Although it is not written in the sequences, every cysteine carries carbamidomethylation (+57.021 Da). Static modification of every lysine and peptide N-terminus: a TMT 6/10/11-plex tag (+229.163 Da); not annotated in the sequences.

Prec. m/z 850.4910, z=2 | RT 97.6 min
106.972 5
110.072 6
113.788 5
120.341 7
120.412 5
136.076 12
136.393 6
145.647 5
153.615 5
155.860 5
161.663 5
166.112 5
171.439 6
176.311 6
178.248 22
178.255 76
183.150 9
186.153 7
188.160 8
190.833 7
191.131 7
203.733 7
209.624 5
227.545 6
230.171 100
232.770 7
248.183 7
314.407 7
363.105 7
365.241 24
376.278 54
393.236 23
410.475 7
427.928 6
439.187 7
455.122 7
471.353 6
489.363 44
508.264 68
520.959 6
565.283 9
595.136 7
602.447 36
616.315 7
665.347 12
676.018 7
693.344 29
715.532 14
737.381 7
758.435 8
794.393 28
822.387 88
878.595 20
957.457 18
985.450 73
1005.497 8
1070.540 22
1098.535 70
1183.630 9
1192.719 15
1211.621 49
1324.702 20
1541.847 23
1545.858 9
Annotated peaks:
376.278  y1+ +K
489.363  y2+ +L
602.447  y3+ +I
715.532  y4+ +L
878.595  y5+ +Y
1192.719  y8+ +GQE
393.236  b1+ +Y
508.264  b2+ +D
565.283  b3+ +G
693.344  b4+ +Q
822.387  b5+ +E
985.450  b6+ +Y
1098.535  b7+ +L
1211.621  b8+ +I
1324.702  b9+ +L
471.353  y2-H2O+
365.241  a1+
665.347  a4+
794.393  a5+
957.457  a6+
1070.540  a7+
1183.630  a8+
136.076  Y immonium
230.171  intact tag
Possible sequences:
#1 YDGQEYLILK (99%)
PTMs: only the fixed ones
Elemental formula: C74[13C]8H128N14[15N]2O22
Calculated monoisotopic mass: 1698.9598 Da
Precursor error: +4.5 ppm
Bonds covered: 9 of 9
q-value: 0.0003
From protein: Co-chaperonin GroES (groES, B8FNT6)
Position in protein: 76-85
Species: Desulfitobacterium hafniense
Neutral mass: 1698.967 Da
Order taken from the database: none

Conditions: The sample was obtained from Desulfitobacterium hafniense DCB-2. Conditions of this sample: strain: DCB-2; material: cells; extract: OFF-Gel peptide fraction; fraction: 03. Protein digestion was performed with trypsin. Acquisition details: instrument Orbitrap Fusion Lumos, fragmentation HCD.